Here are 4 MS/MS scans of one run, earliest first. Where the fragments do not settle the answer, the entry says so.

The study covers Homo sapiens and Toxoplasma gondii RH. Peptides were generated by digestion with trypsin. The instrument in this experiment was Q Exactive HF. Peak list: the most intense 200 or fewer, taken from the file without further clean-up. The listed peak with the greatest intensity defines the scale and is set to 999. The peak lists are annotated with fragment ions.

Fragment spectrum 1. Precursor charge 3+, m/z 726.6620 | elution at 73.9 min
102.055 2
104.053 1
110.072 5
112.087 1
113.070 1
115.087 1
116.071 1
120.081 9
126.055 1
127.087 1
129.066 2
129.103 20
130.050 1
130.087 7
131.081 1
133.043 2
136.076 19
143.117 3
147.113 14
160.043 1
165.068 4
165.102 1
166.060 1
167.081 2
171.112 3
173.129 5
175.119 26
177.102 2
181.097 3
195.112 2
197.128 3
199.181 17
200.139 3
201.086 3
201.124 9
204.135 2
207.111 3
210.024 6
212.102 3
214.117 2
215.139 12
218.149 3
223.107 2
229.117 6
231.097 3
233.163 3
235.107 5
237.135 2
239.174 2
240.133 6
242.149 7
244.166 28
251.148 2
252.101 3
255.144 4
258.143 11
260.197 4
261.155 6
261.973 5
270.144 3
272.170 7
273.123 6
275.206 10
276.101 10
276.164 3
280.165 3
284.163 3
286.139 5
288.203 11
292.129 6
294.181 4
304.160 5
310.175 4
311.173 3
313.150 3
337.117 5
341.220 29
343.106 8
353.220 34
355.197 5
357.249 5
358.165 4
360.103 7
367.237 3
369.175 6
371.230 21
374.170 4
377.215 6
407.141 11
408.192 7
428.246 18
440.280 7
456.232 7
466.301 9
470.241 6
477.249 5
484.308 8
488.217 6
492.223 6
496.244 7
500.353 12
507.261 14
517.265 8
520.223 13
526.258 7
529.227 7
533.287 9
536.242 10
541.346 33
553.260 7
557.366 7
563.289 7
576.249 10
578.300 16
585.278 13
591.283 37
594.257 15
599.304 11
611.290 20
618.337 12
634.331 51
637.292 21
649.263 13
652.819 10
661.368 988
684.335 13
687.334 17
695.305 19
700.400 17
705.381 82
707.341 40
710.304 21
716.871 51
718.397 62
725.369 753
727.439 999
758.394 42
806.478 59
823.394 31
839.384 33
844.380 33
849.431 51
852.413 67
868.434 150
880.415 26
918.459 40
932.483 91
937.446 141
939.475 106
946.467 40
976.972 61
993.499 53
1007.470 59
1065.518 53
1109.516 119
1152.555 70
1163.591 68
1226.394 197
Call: no peptide assigned

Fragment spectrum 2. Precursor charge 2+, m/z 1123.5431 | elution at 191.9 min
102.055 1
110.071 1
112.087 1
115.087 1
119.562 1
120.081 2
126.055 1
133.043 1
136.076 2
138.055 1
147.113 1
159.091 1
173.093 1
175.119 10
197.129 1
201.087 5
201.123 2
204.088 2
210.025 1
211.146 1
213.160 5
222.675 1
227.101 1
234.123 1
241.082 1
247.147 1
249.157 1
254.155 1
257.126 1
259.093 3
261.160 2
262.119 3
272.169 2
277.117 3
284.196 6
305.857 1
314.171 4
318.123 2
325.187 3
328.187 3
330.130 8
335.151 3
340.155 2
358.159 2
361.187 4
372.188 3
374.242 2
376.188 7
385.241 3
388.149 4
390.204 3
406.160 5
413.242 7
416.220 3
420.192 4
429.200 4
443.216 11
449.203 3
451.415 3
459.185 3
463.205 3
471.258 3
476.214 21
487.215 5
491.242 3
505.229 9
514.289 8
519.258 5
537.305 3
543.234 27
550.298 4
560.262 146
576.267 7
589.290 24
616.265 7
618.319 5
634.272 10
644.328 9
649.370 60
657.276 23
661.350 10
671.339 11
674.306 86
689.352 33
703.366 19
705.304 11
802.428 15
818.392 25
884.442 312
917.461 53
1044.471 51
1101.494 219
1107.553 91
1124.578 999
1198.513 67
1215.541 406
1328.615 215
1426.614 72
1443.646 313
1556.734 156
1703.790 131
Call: unassigned
A peptide near this m/z would explain some peaks: VLAEEFLDINGC(+57.02)PINPQC(+57.02)R, 2+, precursor 1123.04. Ions: 175.119 y1, 213.160 b2, 284.196 b3, 335.151 y2, 413.242 b4, 463.205 y3, 560.262 y4, 674.306 y5, 689.352 b6, 884.442 y7, 917.461 b8, 1044.471 y8, 1101.494 y9, 1215.541 y10, 1328.615 y11, 1443.646 y12, 1556.734 y13, 1703.790 y14

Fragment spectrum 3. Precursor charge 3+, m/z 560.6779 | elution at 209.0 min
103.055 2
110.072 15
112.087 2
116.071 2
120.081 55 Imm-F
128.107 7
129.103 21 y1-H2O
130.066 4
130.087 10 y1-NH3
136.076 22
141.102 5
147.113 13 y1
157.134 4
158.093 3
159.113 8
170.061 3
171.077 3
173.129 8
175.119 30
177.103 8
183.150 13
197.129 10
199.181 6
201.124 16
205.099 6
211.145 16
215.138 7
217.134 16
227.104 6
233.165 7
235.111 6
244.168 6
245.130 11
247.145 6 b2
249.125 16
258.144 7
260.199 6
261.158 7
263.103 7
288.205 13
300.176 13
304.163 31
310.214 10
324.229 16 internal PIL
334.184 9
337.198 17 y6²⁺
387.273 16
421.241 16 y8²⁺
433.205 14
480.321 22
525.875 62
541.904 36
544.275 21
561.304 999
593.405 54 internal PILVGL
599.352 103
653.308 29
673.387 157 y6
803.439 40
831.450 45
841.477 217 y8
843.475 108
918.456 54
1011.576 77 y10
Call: VFPILVGLPAPEATKK
Estimated probability: 65%
Alternative assignments: none

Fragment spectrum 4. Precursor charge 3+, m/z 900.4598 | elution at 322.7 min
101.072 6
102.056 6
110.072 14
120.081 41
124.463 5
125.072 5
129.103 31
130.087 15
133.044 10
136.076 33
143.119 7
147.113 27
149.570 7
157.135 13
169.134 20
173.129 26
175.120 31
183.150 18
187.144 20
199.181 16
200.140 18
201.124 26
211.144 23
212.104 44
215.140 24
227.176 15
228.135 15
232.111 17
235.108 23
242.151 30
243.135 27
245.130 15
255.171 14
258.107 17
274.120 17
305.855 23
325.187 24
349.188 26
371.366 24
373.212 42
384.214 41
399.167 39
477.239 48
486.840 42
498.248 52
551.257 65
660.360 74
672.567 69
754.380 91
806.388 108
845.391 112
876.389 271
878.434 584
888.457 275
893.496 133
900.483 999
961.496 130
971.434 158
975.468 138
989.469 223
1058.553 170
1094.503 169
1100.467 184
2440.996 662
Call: no confident match